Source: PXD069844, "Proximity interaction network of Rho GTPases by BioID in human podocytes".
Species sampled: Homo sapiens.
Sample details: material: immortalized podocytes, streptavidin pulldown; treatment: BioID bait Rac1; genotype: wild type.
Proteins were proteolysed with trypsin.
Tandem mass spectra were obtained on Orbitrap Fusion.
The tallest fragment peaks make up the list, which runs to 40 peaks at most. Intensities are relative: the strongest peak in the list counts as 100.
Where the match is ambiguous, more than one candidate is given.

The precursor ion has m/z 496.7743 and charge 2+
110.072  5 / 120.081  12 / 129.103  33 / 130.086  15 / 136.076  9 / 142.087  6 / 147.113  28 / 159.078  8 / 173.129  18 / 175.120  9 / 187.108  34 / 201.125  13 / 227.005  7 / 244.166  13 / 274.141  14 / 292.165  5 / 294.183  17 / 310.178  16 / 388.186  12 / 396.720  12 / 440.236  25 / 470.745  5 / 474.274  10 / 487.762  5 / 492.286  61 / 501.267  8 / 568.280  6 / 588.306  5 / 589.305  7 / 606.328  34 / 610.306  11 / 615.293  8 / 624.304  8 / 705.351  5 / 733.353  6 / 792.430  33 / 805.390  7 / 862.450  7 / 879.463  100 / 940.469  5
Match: ISK[Carboxymethyl]NPTFK [likely, 75%]
What each peak is: y1 at 147.113 | y2 at 294.183 | y4 at 492.286 | y5 at 606.328 | y6 at 792.430 | y6^2 at 396.720 | y7 at 879.463 | y7^2 at 440.236 | b2 at 201.125 | b4 at 501.267 | y1-H2O at 129.103 | y1-NH3 at 130.086 | y4-H2O at 474.274 | y5-NH3 at 589.305 | a2 at 173.129 | internal SK[Carboxymethyl] at 274.141 | internal SK[Carboxymethyl]N at 388.186 | F immonium at 120.081